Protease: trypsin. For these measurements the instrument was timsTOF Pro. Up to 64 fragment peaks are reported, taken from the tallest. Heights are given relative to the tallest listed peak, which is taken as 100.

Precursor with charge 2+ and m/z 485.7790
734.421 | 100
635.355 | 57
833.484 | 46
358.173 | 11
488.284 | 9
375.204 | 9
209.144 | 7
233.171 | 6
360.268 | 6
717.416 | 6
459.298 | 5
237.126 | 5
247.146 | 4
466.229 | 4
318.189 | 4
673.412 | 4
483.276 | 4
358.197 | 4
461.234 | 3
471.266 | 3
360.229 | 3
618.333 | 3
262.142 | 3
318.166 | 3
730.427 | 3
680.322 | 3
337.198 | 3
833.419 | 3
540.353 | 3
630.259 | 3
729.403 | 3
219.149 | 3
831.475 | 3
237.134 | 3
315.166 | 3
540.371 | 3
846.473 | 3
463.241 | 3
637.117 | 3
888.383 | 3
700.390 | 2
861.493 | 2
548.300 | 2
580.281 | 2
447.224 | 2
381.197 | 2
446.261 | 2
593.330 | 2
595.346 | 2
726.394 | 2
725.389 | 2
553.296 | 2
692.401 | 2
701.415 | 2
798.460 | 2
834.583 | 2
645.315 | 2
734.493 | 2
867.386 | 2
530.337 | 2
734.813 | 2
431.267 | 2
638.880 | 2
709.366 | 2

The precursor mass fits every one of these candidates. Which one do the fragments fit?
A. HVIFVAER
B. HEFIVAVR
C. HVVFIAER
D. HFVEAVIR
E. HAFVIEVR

Option C.

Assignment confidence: near certain, 99%
What each peak is: {"internal VF-CO": 219.149, "b(2)+": 237.134, "internal VF": 247.146, "b(3)-H2O+": 318.189, "y(3)-NH3+": 358.173, "internal VFI": 360.229, "y(3)+": 375.204, "internal VFIA": 431.267, "internal VVFI": 459.298, "y(4)-NH3+": 471.266, "b(4)+": 483.276, "y(4)+": 488.284, "y(5)-NH3+": 618.333, "y(5)+": 635.355, "y(6)+": 734.421, "y(7)+": 833.484}